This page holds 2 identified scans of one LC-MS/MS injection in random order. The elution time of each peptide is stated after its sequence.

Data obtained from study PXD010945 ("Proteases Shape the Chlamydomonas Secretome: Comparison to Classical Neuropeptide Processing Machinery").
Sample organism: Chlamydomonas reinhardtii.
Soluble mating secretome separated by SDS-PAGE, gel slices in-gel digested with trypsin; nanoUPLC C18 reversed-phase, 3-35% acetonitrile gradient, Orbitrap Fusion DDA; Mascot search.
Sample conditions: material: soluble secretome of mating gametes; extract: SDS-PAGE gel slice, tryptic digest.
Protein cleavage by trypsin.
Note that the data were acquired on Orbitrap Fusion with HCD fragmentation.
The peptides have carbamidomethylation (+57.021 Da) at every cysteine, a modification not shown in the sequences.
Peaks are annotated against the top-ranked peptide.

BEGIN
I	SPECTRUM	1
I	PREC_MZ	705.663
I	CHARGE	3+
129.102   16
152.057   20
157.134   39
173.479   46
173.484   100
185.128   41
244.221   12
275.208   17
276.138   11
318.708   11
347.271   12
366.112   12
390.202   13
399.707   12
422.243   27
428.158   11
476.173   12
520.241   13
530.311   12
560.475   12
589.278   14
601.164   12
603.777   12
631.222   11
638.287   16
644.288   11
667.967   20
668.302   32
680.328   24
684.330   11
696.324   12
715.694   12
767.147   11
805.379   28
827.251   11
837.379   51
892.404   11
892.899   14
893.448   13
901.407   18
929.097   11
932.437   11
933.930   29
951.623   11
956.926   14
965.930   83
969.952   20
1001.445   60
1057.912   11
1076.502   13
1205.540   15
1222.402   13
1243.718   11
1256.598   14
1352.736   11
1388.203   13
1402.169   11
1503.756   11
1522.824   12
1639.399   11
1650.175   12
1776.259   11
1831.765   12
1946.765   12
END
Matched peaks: 275.208 (y2 +KK), 422.243 (y3 +M[Oxidation]), 680.328 (y5 +EE), 390.202 (y6++ +V), 520.241 (y8++ +EM), 837.379 (y13++), 901.407 (y14++ +Q), 965.930 (y15++ +E), 644.288 (y15+++), 1001.445 (y16++ +A), 667.967 (y16+++), 185.128 (b2 +LA), 399.707 (b7++), 1076.502 (b9 +YD), 1205.540 (b10 +E), 129.102 (y1-H2O), 805.379 (y13-CH4SO++), 892.404 (y14-H2O++), 892.899 (y14-NH3++), 933.930 (y15-CH4SO++), 956.926 (y15-H2O++), 157.134 (a2), 684.330 (precursor-CH4SO+++), 668.302 (y16+++ M+1)
Best hit: LAEQAERYDEMVEEM[Oxidation]KK (99%)
Elution time: 54.3 minutes

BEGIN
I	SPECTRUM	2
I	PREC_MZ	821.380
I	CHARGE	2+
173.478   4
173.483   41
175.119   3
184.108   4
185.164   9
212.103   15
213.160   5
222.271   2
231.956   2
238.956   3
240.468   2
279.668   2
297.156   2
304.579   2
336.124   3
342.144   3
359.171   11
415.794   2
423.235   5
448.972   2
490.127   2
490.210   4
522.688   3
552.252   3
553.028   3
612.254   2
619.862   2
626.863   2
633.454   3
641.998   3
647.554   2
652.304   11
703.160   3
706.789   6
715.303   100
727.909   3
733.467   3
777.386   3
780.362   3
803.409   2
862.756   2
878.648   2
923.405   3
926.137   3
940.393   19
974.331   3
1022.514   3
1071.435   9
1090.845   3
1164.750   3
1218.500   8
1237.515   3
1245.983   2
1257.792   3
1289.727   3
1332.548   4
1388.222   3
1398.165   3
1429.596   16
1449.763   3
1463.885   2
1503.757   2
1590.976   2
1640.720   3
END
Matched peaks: 175.119 (y1 +R), 423.235 (y3 +FT), 652.304 (y6 +GGD), 780.362 (y7 +Q), 940.393 (y8 +C), 1071.435 (y9 +M), 1218.500 (y10 +F), 1332.548 (y11 +N), 1429.596 (y12 +P), 715.303 (y12++), 213.160 (b2 +VI), 706.789 (y12-NH3++), 185.164 (a2), 184.108 (int(PN-CO)), 212.103 (int(PN)), 359.171 (int(PNF)), 490.210 (int(PNFM))
Best hit: VIPNFMCQGGDFTR (99%)
Elution time: 91.0 minutes